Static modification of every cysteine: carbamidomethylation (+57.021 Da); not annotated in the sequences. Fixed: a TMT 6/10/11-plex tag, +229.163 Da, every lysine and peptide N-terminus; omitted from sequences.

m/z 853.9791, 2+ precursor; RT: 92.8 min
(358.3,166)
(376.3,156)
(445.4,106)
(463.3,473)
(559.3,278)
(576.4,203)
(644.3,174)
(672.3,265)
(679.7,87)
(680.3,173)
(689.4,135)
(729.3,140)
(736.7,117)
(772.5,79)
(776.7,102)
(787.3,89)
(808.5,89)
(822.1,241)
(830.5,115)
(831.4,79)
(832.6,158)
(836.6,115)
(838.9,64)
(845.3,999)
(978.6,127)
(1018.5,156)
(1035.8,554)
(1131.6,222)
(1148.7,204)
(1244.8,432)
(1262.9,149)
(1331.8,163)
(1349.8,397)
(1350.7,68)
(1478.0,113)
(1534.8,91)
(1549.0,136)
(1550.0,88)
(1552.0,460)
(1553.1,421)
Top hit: QSNLGECLISK (confidence 0.99)
Mods: only the fixed ones
Precursor error: -0.1 ppm
Explained intensity: 70%
Backbone bonds with an ion: 9 of 10
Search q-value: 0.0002
Taxon: Paratrimastix pyriformis
Observed mass: 1705.944 Da
Stretches of unproven order: E6-C7
Peak annotations:
ion	m/z
precursor-H2O++	845.3
y7+	1035.8
y2+	463.3
b9+	1244.8
y10+	1349.8
b3+	559.3
b4+	672.3
b8+	1131.6
y8+	1148.7
y3+	576.4
a4+	644.3
b1+	358.3
b10+	1331.8
y5-NH3+	832.6
y1+	376.3
b7+	1018.5
y9+	1262.9
b5+	729.3
y4+	689.4
y6+	978.6
a6+	830.5
b2+	445.4
y10+ iso1	1350.7

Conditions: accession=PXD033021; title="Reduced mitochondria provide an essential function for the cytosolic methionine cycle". Sample origin: Paratrimastix pyriformis. Proteins were subjected to digestion with trypsin. The peptide ions were fragmented by CID; the mass spectrometer was Orbitrap Fusion. The fragment scans are low resolution (about ±0.5 m/z).